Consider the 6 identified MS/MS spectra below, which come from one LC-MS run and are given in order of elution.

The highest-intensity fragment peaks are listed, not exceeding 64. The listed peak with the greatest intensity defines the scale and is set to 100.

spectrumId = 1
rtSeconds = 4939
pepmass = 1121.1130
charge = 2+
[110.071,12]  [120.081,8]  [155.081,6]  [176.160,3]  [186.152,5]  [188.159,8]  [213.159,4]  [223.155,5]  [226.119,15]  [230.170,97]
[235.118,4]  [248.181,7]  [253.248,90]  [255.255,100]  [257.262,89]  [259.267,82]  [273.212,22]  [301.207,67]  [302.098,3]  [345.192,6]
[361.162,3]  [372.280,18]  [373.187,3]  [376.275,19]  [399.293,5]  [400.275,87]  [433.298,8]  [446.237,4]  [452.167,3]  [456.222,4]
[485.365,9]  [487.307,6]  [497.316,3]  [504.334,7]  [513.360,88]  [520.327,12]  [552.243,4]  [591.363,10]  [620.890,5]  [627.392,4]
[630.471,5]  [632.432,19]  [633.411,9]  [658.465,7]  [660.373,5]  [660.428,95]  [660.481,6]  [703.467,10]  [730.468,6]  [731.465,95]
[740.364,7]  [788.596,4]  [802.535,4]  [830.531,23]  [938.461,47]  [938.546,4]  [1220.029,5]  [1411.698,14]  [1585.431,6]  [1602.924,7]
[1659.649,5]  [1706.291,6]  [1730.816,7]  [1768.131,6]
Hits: {"[+229.1629]-AVLFAVPGAFTPTC[+45.9877]SQK[+229.1629]": "90%"}
Protein's organism: Pisum sativum
Assignments:
120.081 → immonium F
155.081 → int. PG
213.159 → int. VL
226.119 → int. PGA
230.170 → intact tag
273.212 → a1+
301.207 → b1+
372.280 → a2+
373.187 → int. PGAF
376.275 → y1+
400.275 → b2+
485.365 → a3+
487.307 → y2-NH3+
504.334 → y2+
513.360 → b3+
591.363 → y3+
632.432 → a4+
660.428 → b4+
703.467 → a5+
731.465 → b5+
740.364 → y4+
802.535 → a6+
830.531 → b6+
938.461 → y6+
1411.698 → y11+

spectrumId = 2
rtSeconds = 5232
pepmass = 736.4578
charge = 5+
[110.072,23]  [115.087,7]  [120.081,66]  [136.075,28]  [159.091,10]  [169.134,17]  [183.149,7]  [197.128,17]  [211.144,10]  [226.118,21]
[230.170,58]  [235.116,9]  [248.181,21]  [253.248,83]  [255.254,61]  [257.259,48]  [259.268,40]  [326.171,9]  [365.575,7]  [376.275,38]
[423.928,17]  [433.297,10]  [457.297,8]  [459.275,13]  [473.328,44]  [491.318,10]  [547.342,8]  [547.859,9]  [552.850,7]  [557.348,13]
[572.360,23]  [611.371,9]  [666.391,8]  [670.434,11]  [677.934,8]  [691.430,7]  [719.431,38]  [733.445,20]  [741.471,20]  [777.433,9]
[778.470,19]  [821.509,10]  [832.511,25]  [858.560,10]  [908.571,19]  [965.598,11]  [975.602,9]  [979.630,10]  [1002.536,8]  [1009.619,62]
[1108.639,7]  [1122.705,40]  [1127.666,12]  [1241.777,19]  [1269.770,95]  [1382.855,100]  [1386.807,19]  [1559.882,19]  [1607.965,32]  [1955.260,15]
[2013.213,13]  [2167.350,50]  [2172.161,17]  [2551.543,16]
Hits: {"(+229.16)-QTIFLPVVGLVDPDK(+229.16)LK(+229.16)PGDLVGVNK(+229.16)": "90%"}
Chemical formula: C160[13C]16H293N35[15N]4O44
Calculated monoisotopic mass: 3677.2307 Da
Precursor error: +6.0 ppm
Cleavages seen: 9 of 25
Protein's organism: Pisum sativum
Order taken from the database: Q1-T2, P6-D12, P13-D14, K15-K17, P18-D20, L21-N25
Assignments:
120.081 → immonium F
230.170 → intact tag
376.275 → y1+
459.275 → b2+
572.360 → b3+
691.430 → a4+
719.431 → b4+
832.511 → b5+
858.560 → y6+
1127.666 → y9+
1955.260 → y12+
2167.350 → y14+

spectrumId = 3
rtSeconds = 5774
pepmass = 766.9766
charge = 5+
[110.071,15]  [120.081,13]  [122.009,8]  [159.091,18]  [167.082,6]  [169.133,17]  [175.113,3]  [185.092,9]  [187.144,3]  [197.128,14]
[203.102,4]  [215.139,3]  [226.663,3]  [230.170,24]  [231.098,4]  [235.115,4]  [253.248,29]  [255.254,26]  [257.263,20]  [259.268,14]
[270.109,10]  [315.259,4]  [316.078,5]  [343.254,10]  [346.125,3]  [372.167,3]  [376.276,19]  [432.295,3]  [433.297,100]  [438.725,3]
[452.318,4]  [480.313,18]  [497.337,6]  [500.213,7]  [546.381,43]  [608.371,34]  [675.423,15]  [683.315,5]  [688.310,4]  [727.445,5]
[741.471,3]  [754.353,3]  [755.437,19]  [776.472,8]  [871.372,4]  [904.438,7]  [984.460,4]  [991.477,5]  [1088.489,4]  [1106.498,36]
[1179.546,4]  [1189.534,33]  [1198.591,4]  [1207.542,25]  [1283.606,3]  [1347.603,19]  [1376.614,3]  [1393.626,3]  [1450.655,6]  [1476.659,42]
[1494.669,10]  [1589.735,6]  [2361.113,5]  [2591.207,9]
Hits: {"[+229.1629]-LHQFC[+45.9877]SDTWTILFSHPGDFTPVC[+45.9877]TTELGK[+229.1629]": "90%"}
Protein's organism: Pisum sativum
Assignments:
110.071 → immonium H
120.081 → immonium F
159.091 → immonium W
169.133 → int. PV-CO
185.092 → int. TT-H2O
187.144 → int. TI-CO
197.128 → int. PV
203.102 → int. TT
215.139 → int. TI
230.170 → intact tag
231.098 → int. TE
270.109 → int. PGD
315.259 → a1+
343.254 → b1+
346.125 → int. PVC[+45.9877]
372.167 → int. FSH
376.276 → y1+
433.297 → y2+
452.318 → a2+
480.313 → b2+
546.381 → y3+
608.371 → b3+
675.423 → y4+
688.310 → b9-H2O++
727.445 → a4+
755.437 → b4+
776.472 → y5+
904.438 → b5+
991.477 → b6+
1088.489 → b7-H2O+
1106.498 → b7+
1179.546 → a8+
1189.534 → b8-H2O+
1207.542 → b8+
1393.626 → b9+
1476.659 → b10-H2O+
1494.669 → b10+
1589.735 → b11-H2O+
2361.113 → b18+
2591.207 → b20-H2O+

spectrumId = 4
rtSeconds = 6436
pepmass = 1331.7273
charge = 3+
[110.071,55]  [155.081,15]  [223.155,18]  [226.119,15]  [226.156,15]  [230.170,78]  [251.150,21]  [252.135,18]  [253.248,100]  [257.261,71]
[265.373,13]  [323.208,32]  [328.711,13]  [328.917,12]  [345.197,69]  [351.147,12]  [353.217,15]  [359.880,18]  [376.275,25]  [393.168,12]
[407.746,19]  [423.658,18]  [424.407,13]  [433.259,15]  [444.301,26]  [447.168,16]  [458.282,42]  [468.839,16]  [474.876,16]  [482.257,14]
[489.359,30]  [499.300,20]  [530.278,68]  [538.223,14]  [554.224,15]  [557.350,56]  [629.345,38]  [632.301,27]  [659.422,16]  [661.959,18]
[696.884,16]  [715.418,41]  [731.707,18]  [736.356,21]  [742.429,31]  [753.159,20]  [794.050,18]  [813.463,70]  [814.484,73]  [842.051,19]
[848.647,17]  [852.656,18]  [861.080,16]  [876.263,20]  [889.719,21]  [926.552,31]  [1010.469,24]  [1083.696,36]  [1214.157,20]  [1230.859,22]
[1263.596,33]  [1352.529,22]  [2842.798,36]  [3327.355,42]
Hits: {"[+229.1629]-DLVSAVADNC[+45.9877]PGAFIHIISNPVNSTVPIAAEILK[+229.1629]": "90%"}
Assignments:
110.071 → immonium H
226.119 → int. PGA
230.170 → intact tag
345.197 → b1+
353.217 → int. PIAA
376.275 → y1+
458.282 → b2+
482.257 → int. PIAAE
489.359 → y2+
557.350 → b3+
715.418 → b5+
814.484 → b6+
1083.696 → y8+
1263.596 → b10+

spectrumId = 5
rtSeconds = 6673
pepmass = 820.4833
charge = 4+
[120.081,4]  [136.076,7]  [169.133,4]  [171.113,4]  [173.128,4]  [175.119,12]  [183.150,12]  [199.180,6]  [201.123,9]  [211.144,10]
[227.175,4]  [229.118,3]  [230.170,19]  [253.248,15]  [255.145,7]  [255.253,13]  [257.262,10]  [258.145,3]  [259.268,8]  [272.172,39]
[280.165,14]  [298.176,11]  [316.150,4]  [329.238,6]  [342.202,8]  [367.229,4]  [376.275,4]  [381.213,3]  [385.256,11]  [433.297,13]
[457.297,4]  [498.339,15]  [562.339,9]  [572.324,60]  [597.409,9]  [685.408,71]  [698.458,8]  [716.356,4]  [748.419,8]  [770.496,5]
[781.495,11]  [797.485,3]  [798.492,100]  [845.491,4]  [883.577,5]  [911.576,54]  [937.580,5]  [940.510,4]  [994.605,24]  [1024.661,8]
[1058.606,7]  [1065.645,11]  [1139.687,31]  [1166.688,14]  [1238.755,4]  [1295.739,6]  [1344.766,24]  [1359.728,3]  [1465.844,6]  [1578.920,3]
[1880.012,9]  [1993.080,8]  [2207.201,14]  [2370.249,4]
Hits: {"(+229.16)-VQDLLLLDVTPLSLGLETAGGVM(+15.99)TVLIPR": "90%"}
Chemical formula: C145[13C]4H257N34[15N]O44S
Calculated monoisotopic mass: 3277.8774 Da
Precursor error: +8.1 ppm
Cleavages seen: 18 of 28
Order taken from the database: T10-L16, E17-A19, G20-V22
Assignments:
171.113 → int. LG
173.128 → int. VT-CO
175.119 → y1+
183.150 → int. PL-CO
199.180 → int. LL-CO
201.123 → int. VT
211.144 → int. PL
227.175 → int. LL
229.118 → int. DL
230.170 → intact tag
255.145 → y2-NH3+
258.145 → int. SLG
272.172 → y2+
280.165 → int. VTP-H2O
298.176 → int. VTP
316.150 → int. DVT
329.238 → b1+
342.202 → int. DLL
385.256 → y3+
457.297 → b2+
498.339 → y4+
572.324 → b3+
597.409 → y5+
685.408 → b4+
698.458 → y6+
770.496 → a5+
781.495 → y7-CH4SO+
798.492 → b5+
845.491 → y7+
883.577 → a6+
911.576 → b6+
937.580 → y9-CH4SO+
994.605 → y10-CH4SO+
1024.661 → b7+
1058.606 → y10+
1065.645 → y11-CH4SO+
1139.687 → b8+
1166.688 → y12-CH4SO+
1238.755 → b9+
1295.739 → y13-CH4SO+
1359.728 → y13+
1465.844 → y15-CH4SO+
1578.920 → y16-CH4SO+
Looks chimeric with: (+229.16)-HYADLSAK(+229.16)PFFSGLVDYIISGPVVAMIWEGK(+229.16), charge 5, m/z 820.45; its peaks: y1+ 376.275, y2+ 433.297, y3+ 562.339, b4+ 716.356, y4+ 748.419, b8+ 1344.766, b13+ 1880.012, b16+ 2207.201, b17+ 2370.249

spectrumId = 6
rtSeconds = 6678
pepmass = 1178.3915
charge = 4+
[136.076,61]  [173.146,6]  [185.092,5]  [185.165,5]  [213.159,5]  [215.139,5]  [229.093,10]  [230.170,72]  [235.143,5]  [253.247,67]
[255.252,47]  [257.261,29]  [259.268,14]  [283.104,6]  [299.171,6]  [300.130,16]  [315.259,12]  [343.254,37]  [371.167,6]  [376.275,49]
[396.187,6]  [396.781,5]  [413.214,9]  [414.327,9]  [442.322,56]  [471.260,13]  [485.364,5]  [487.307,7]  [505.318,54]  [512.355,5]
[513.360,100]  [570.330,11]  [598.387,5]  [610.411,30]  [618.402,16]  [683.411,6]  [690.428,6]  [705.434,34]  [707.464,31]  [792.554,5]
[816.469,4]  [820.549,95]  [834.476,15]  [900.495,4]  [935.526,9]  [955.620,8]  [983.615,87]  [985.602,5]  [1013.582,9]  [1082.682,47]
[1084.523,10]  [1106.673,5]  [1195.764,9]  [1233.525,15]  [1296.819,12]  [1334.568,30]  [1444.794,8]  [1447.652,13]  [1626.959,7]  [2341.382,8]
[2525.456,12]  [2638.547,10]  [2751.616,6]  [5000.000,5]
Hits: {"[+229.1629]-LVAPPLYVLTTQTLDK[+229.1629]EQGILVLNNAITC[+45.9877]C[+45.9877]TESIEK[+229.1629]": "90%"}
Protein's organism: Pisum sativum
Assignments:
136.076 → immonium Y
185.165 → int. VL-CO
213.159 → int. VL
215.139 → int. LT
229.093 → int. NN
230.170 → intact tag
299.171 → int. QGI
300.130 → int. NNA
315.259 → a1+
343.254 → b1+
376.275 → y1+
413.214 → int. LNNA
414.327 → a2+
442.322 → b2+
471.260 → int. PPLY
485.364 → a3+
487.307 → y2-H2O+
505.318 → y2+
513.360 → b3+
570.330 → int. PPLYV
610.411 → b4+
618.402 → y3+
683.411 → int. PPLYVL
705.434 → y4+
707.464 → b5+
792.554 → a6+
816.469 → y5-H2O+
820.549 → b6+
834.476 → y5+
935.526 → y6+
955.620 → a7+
983.615 → b7+
1082.682 → b8+
1084.523 → y7+
1106.673 → b16++
1195.764 → b9+
1233.525 → y8+
1296.819 → b10+
1334.568 → y9+
1447.652 → y10+
1626.959 → b13+
2341.382 → b17+

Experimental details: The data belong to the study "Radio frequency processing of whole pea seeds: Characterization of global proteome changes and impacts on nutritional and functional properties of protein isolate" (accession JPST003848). Origin (species): Lathyrus oleraceus subsp. oleraceus. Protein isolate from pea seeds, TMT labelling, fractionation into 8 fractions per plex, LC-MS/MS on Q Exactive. Recorded for this sample: material: seed protein isolate. The digestion used trypsin. The mass spectrometer used for acquisition was Q Exactive.